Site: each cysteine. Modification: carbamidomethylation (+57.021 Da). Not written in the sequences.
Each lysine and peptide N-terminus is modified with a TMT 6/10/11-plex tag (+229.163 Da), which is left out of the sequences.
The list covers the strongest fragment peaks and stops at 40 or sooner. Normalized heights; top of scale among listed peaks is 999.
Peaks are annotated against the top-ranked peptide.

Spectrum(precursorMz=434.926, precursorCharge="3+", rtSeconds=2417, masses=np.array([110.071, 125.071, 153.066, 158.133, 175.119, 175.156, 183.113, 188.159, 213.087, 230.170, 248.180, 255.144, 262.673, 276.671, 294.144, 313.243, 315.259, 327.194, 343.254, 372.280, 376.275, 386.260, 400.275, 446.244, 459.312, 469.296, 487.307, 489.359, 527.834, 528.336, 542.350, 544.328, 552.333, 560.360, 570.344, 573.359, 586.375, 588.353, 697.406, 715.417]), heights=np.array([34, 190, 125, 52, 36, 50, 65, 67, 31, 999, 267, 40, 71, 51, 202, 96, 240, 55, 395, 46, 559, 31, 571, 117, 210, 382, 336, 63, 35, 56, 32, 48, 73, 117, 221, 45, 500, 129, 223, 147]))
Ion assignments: 230.170 is tag ion, 315.259 is a1, 343.254 is b1, 372.280 is a2, 376.275 is y1, 400.275 is b2, 459.312 is a3, 469.296 is b3-H2O, 487.307 is b3, 489.359 is y2, 560.360 is a4, 570.344 is b4-H2O, 586.375 is y3, 588.353 is b4, 697.406 is y4-H2O, 715.417 is y4
Candidates:
1. IGSTEN(-17.03)LK	0.75
2. anything else	0.25
Precursor neutral mass: 1301.756 Da

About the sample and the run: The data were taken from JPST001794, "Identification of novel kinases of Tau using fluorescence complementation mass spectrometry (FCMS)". The sample under study is from Homo sapiens. Sample details: treatment: in vitro phosphorylation by ZAP70. Cleaved with trypsin.